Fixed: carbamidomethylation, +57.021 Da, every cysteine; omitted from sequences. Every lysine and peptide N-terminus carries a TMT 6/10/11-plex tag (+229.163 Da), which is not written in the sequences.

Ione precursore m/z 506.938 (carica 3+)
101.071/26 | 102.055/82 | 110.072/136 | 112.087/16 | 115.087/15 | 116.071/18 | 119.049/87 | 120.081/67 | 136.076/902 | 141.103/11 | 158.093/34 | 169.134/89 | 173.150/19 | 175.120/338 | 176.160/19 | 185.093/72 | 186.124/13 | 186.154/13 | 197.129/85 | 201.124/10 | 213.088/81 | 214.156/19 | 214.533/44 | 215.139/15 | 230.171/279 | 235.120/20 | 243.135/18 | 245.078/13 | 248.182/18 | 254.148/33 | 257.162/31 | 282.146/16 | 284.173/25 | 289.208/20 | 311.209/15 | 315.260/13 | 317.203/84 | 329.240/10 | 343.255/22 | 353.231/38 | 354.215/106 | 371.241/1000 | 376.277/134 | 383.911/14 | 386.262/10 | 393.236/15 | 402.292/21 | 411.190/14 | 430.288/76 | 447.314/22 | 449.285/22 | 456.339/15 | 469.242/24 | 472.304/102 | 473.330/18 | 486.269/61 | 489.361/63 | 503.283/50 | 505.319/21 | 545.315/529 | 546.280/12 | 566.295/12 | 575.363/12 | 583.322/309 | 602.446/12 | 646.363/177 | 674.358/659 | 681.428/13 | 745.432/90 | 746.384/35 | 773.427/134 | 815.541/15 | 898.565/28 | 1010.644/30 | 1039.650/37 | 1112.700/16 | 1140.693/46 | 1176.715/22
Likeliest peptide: SLDEVYPDPVR (prob. 0.99)
Modified residues: only the fixed ones; Explained intensity: 79%; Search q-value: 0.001; Source protein: Alanine--tRNA ligase, mitochondrial (AARS2, Q5JTZ9); Location: 712-722; Precursor neutral mass: 1517.792 Da
Fragment matches: 102.055 (imm. E) | 112.087 (imm. R-NH3) | 136.076 (imm. Y) | 158.093 (y1-NH3) | 169.134 (int PV-CO) | 175.120 (y1) | 185.093 (int PD-CO) | 186.124 (y3++) | 197.129 (int PV) | 213.088 (int PD) | 230.171 (tag ion) | 245.078 (int DE) | 257.162 (y2-NH3) | 289.208 (a1) | 317.203 (b1) | 353.231 (y3-H2O) | 354.215 (y3-NH3) | 371.241 (y3) | 402.292 (a2) | 430.288 (b2) | 469.242 (y4-NH3) | 486.269 (y4) | 545.315 (b3) | 566.295 (y5-NH3) | 583.322 (y5) | 646.363 (a4) | 674.358 (b4) | 745.432 (a5) | 746.384 (y6) | 773.427 (b5)

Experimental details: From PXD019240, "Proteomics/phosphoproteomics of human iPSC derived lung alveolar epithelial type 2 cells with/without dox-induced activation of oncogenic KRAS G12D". Sample origin: Homo sapiens. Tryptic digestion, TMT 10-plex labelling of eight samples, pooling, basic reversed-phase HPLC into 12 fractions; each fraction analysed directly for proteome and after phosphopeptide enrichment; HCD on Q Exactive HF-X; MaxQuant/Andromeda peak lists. The sample: strain: iPSC line with NKX2-1 GFP and SFTPC tdTomato reporters; material: iPSC-derived alveolar epithelial type 2 cells; genotype: doxycycline-inducible KRAS G12D in AAVS1; extract: whole proteome; tmt mix: doxycycline vs vehicle. The digest was prepared with trypsin. Acquisition instrument: Q Exactive HF-X. Multiply charged fragments may be listed at their singly charged m/z, since the data were charge-deconvoluted.